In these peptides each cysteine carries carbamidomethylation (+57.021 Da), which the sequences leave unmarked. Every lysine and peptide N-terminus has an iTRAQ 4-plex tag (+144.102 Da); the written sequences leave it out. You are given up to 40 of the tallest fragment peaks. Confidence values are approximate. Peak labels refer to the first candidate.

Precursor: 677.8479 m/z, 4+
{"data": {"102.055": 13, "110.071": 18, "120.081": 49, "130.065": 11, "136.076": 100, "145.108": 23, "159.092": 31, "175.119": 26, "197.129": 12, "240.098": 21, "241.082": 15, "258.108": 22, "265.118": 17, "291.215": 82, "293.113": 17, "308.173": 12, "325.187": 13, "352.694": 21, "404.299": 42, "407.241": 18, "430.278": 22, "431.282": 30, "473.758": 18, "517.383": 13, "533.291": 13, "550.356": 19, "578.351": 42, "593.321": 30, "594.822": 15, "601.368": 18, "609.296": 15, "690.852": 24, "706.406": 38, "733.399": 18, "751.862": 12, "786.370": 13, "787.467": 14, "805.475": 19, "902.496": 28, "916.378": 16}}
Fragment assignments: 136.076 -> imm Y, 291.215 -> y1, 120.081 -> imm F, 404.299 -> y2, 159.092 -> imm W, 145.108 -> tag ion, 110.071 -> imm H, 594.822 -> y8-H2O^2, 609.296 -> b10^2, 786.370 -> b14-H2O^2, 102.055 -> imm E, 517.383 -> y3, 751.862 -> b13^2
Proposed sequence: WGQYHTSVGGLGDSFYEYLLK
Estimated confidence: high
Modified residues: only the fixed ones
Elemental formula: C122[13C]6H182N28[15N]2O35
Explained intensity: 44%
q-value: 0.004
Protein: Mannosyl-oligosaccharide 1,2-alpha-mannosidase IB (Man1a2, P39098)
Position in protein: 387-407
Taxon: Mus musculus
Neutral mass: 2707.362 Da
Residues whose order the peaks leave open: W1-G10, L11-D13, S14-Y18

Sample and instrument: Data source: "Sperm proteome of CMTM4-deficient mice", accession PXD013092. Species: Mus musculus. Conditions of this sample: material: sperm; itraq mix: Cmtm4 knockout and wild type. Digest: trypsin. Mass spectrometer used: Q Exactive.